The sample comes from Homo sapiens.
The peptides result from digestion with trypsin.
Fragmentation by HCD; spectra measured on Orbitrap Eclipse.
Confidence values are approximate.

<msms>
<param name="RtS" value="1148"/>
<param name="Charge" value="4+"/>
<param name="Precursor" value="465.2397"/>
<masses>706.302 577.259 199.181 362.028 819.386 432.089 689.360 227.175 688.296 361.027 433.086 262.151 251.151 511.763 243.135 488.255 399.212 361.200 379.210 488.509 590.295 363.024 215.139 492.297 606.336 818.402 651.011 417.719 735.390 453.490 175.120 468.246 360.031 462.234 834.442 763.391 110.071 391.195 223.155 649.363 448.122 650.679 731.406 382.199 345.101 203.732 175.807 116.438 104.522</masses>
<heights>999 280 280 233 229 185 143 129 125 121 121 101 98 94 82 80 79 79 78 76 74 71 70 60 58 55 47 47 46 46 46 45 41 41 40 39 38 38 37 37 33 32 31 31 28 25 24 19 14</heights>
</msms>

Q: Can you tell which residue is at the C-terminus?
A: Arginine (R).

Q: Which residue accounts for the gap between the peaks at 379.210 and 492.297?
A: Gap of 113.087 observed, consistent with residue mass 113.084 for leucine or isoleucine (L/I).

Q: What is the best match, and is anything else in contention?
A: HLQLNETSTANHIHSR - 99%

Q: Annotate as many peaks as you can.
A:
ion	m/z
imm(H)	110.07
y1	175.12
a2	223.16
b2	251.15
y2	262.15
b3-18	361.20
b3	379.21
y6^2+	382.20
y3	399.21
y7^2+	417.72
b8^2+	462.23
y8^2+	468.25
b4	492.30
y9^2+	511.76
b5	606.34
y5	649.36
b6	735.39
y6	763.39
b7-18	818.40
b7-17	819.39
y7	834.44

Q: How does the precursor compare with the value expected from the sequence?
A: The m/z should be 465.2383 in theory, so the error is +3.0 ppm.

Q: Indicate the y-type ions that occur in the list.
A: y1, y2, y3, y5, y6, y7, y8 and y9.

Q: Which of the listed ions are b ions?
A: b2, b3, b4, b5, b6 and b8.

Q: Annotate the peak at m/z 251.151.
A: m/z 251.151 is identified as b2, representing the first 2 residues (HL), charge 1+.